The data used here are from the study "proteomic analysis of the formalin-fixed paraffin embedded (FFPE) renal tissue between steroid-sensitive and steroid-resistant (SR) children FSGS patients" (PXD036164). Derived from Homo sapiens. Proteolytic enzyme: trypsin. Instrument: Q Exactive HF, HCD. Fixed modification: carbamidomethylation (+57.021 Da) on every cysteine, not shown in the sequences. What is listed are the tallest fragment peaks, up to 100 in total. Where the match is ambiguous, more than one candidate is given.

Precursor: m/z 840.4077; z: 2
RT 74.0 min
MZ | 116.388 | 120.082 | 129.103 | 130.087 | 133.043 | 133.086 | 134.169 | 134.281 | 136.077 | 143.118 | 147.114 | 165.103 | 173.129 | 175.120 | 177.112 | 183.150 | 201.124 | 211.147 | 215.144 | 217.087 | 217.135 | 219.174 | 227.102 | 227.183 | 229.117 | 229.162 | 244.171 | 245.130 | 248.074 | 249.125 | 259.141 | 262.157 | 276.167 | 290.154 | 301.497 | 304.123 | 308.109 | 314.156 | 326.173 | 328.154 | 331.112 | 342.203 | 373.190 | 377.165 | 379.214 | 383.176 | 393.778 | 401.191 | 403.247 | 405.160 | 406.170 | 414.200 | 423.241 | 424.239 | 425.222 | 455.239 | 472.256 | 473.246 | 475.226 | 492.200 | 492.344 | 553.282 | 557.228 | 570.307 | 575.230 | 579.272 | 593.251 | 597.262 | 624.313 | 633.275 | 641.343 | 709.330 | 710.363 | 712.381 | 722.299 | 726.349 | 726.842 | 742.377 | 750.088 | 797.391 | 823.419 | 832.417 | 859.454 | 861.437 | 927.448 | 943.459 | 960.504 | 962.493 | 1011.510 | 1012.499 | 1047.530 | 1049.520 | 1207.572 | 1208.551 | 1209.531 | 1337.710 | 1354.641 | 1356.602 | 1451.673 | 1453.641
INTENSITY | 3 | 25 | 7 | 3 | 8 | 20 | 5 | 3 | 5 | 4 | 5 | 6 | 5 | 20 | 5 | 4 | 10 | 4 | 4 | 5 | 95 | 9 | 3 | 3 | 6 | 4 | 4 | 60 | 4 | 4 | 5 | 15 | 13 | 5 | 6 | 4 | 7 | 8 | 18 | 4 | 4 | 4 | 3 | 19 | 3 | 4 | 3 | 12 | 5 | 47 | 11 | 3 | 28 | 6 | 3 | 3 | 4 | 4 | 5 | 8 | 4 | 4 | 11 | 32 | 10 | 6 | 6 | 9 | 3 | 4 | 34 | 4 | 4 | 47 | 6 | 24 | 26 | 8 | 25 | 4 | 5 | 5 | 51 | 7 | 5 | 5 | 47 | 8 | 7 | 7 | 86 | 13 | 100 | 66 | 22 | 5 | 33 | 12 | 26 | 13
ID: [Formyl]-TVPFCSTFAAFFTR 85% or something else 15%
Chemical formula: C79H110N18O21S; Error: +11.6 ppm; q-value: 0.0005; Protein: Transketolase (TKT, P29401); Organism: Homo sapiens; Precursor neutral mass: 1678.801 Da; Stretches of unproven order: T1-V2
Peak labels: y10 = 1207.572, internal PF-CO = 217.135, y9 = 1047.530, internal PF = 245.130, y7 = 859.454, y6 = 712.381, internal PFC = 405.160, y8 = 960.504, y5 = 641.343, y11 = 1354.641, y4 = 570.307, y3 = 423.241, y12 = 1451.673, Imm-F = 120.082, y12 2+ = 726.349, y1 = 175.120, b3 = 326.173, y2 = 276.167, a2 = 201.124, Imm-C(cam) = 133.043, internal FC = 308.109, b2 = 229.117, y2-NH3 = 259.141, y8-NH3 = 943.459, internal FAA = 290.154, internal TF = 249.125, b5 = 633.275, b4 = 473.246, y4-NH3 = 553.282, y5-NH3 = 624.313, b4-H2O = 455.239